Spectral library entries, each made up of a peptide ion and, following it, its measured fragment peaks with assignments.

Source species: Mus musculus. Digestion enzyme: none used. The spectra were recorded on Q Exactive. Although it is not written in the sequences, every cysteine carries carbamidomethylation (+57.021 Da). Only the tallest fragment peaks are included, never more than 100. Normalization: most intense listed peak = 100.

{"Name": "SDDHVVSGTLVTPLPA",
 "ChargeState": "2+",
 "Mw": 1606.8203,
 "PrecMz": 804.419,
 "Mz": [101.07, 102.06, 104.05, 110.07, 120.08, 129.10, 130.05, 136.08, 147.08, 156.08, 157.10, 157.13, 159.09, 169.10, 173.09, 173.13, 175.12, 183.11, 183.15, 185.09, 187.11, 199.11, 200.14, 201.12, 203.10, 211.14, 212.10, 215.14, 216.10, 227.10, 228.13, 229.15, 240.13, 244.13, 258.14, 263.14, 268.16, 284.13, 300.19, 309.15, 312.19, 329.19, 341.22, 397.24, 427.15, 451.23, 455.15, 485.26, 485.29, 497.23, 498.29, 526.22, 554.22, 593.38, 613.34, 624.35, 653.29, 654.82, 663.32, 670.36, 722.30, 740.31, 776.43, 786.41, 787.40, 797.34, 813.42, 848.45, 880.38, 898.38, 912.45, 927.45, 944.48, 965.46, 983.48, 993.46, 994.51, 1011.47, 1036.55, 1052.47, 1082.55, 1092.53, 1108.58, 1110.54, 1167.56, 1191.56, 1193.58, 1210.58, 1211.59, 1263.61, 1289.63, 1347.72, 1393.75, 1421.73, 1523.85, 1588.80, 1623.82, 1849.94, 1905.95, 2120.01],
 "I": [2, 2, 2, 5, 6, 14, 2, 4, 5, 2, 2, 2, 3, 2, 2, 6, 2, 2, 7, 2, 100, 3, 2, 6, 2, 5, 3, 2, 2, 2, 2, 2, 2, 2, 2, 2, 4, 3, 2, 3, 4, 7, 2, 7, 2, 2, 6, 2, 2, 2, 4, 4, 13, 1, 2, 2, 11, 2, 2, 7, 2, 4, 2, 2, 2, 2, 2, 3, 8, 7, 2, 2, 2, 3, 2, 7, 3, 11, 3, 4, 2, 2, 3, 12, 2, 2, 14, 2, 13, 1, 3, 2, 2, 5, 4, 2, 2, 6, 2, 2],
 "label": ["", "", "", "Imm-H", "", "", "", "", "", "", "", "", "", "y2-H2O", "", "VT-CO internal", "", "VT-H2O internal", "PL-CO internal", "", "y2", "TP internal", "", "VT internal", "", "PL internal", "", "TL internal", "", "", "", "", "", "VSG internal", "", "", "", "", "y3", "", "TPL internal", "", "", "y4", "", "DHVV internal", "b4", "", "", "b10-H2O²⁺", "y5", "a5", "b5", "", "", "", "b6", "b13²⁺", "", "", "b7-H2O", "b7", "", "", "", "b8", "", "", "b9-H2O", "b9", "", "", "", "", "a10", "b10-H2O", "", "b10", "", "", "", "b11-H2O", "", "b11", "", "", "b12-H2O", "", "b12", "", "", "", "", "b14", "", "", "", "", "", ""]}
Estimated confidence: firm